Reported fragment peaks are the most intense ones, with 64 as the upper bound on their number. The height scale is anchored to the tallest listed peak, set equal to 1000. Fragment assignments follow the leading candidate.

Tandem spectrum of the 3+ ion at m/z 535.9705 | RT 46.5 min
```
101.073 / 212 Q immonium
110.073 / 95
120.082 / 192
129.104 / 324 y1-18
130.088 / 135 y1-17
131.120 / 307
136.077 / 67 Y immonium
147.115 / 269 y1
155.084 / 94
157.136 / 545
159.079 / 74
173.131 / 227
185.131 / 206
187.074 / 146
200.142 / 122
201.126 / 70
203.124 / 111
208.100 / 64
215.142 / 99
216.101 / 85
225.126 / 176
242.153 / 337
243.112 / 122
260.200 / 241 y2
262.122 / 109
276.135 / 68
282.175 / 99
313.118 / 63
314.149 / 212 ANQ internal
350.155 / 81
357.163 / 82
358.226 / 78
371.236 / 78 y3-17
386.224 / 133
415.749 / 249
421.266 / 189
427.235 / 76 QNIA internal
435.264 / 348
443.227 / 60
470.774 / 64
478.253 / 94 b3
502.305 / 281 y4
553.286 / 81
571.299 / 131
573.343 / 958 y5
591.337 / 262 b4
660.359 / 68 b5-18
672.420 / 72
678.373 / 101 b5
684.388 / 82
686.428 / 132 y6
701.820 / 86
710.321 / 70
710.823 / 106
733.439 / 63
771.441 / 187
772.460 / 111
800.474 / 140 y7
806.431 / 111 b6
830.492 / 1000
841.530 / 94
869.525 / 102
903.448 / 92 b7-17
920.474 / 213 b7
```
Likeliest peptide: KYWLSQNIANQIK (near certain)
Mods: none
Calculated mass: 1604.8675 Da
Precursor error: +13.8 ppm
Order taken from the database: K1-W3, N10-Q11

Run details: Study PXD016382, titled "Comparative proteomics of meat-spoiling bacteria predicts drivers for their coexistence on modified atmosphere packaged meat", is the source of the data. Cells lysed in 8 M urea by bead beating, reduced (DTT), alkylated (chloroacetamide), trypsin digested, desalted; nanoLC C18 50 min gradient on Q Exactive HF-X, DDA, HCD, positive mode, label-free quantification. Sample details: material: bacterial cells; medium: meat simulation medium; time: exponential growth phase. Digested with trypsin. Fragment spectra were generated by HCD and measured on Q Exactive HF-X.